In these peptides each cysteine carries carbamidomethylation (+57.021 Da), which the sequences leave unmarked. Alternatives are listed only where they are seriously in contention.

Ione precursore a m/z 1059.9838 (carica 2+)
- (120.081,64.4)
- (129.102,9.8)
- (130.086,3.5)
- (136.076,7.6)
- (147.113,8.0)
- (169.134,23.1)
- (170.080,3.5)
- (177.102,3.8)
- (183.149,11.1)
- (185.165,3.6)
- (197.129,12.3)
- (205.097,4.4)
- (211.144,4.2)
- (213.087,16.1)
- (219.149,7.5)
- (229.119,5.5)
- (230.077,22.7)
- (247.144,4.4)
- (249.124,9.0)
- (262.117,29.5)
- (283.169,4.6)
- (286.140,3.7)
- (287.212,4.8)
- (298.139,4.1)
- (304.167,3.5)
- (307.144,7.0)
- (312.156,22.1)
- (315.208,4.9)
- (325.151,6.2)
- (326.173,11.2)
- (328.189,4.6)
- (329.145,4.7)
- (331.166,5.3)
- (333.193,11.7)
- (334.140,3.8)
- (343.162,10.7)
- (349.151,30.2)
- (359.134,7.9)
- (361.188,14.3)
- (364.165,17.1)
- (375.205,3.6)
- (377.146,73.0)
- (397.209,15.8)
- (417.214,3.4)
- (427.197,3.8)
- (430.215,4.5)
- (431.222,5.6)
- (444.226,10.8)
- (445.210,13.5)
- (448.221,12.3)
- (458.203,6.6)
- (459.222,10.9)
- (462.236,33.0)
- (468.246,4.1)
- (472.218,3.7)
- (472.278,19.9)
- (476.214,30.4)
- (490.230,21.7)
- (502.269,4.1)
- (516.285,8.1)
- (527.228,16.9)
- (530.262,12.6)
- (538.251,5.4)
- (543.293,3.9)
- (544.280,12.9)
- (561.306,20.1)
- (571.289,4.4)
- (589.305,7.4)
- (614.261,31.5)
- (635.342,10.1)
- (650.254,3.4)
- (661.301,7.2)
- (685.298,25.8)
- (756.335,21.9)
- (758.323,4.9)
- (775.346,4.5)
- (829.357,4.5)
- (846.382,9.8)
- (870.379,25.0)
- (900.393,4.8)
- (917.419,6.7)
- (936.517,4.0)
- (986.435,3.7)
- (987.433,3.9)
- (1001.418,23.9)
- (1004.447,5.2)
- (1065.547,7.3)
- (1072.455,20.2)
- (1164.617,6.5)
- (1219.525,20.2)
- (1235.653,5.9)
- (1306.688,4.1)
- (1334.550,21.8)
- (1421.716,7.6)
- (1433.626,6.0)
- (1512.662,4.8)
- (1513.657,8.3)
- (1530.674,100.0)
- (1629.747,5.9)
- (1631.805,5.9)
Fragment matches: 120.08: Imm-F, 129.10: y1-H2O, 130.09: y1-NH3, 136.08: Imm-Y, 147.11: y1, 169.13: internal VP-CO, 177.10: internal GF-CO, 197.13: internal VP, 205.10: internal GF, 219.15: internal FV-CO, 229.12: b2, 230.08: internal DGG, 247.14: internal FV, 262.12: internal GGF, 286.14: b3, 304.17: internal GFV, 307.14: y2, 312.16: internal PVD, 325.15: b4-H2O, 334.14: internal DFA, 343.16: b4, 361.19: internal GGFV, 364.17: y3, 377.15: internal DGGF, 459.22: internal PVDF, 462.24: a5, 472.22: b5-H2O, 490.23: b5, 527.23: y4, 530.26: internal PVDFA, 561.31: a6, 571.29: b6-H2O, 589.31: b6, 614.26: y5, 661.30: internal PVDFAM, 685.30: y6, 756.34: y7, 870.38: y8, 917.42: y17 2+, 1001.42: y9, 1072.46: y10, 1219.53: y11, 1334.55: y12, 1433.63: y13, 1512.66: y14-H2O, 1513.66: y14-NH3, 1530.67: y14, 1629.75: y15
Ranked matches: {"LDGGFVPVDFAMNAASYGCK": "high"}
Modifications: only the fixed ones
Calculated mass: 2117.9550 Da
Mass error: -0.9 ppm
Bond coverage: 18 of 19
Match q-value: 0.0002
Residues the ladder does not order: L1-D2

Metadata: The enzyme used for digestion was trypsin. Precursors were fragmented using HCD; instrument: Q Exactive HF.